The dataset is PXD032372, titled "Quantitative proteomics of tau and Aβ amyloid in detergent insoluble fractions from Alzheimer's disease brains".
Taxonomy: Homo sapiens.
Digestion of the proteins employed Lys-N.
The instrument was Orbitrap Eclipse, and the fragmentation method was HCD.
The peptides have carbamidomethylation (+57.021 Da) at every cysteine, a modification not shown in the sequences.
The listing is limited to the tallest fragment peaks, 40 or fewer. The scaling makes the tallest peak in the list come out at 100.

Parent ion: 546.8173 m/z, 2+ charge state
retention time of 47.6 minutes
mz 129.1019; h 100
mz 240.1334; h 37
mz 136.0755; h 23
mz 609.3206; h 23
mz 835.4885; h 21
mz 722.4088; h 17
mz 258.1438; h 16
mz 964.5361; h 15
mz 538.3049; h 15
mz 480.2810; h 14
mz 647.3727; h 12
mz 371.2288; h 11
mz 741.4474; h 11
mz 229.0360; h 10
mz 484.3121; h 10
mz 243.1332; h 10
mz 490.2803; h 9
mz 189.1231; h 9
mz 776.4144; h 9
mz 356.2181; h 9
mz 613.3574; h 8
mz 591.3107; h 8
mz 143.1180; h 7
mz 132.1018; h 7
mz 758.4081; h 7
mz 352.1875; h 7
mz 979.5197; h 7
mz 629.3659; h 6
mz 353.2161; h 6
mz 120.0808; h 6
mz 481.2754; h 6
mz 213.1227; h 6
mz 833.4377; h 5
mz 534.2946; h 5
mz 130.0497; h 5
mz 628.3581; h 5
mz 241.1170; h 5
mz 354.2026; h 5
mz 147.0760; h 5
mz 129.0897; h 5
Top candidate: KELIEKYGI
Confidence in the match: very strong, 99%
Modifications: none | Mass error: -2.4 ppm | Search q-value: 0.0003 | Species: Homo sapiens | Order taken from the database: none
Annotation: y1 (132.1018); immonium Y (136.0755); y2 (189.1231); b2-18 (240.1334); b2-17 (241.1170); int EL (243.1332); b2 (258.1438); y3 (352.1875); b3-18 (353.2161); b3-17 (354.2026); int ELI (356.2181); b3 (371.2288); y4 (480.2810); b8(2+) (481.2754); b4 (484.3121); int IEKY (534.2946); p-17(2+) (538.3049); y5-18 (591.3107); y5 (609.3206); b5 (613.3574); y6 (722.4088); b6 (741.4474); y7 (835.4885); y8 (964.5361)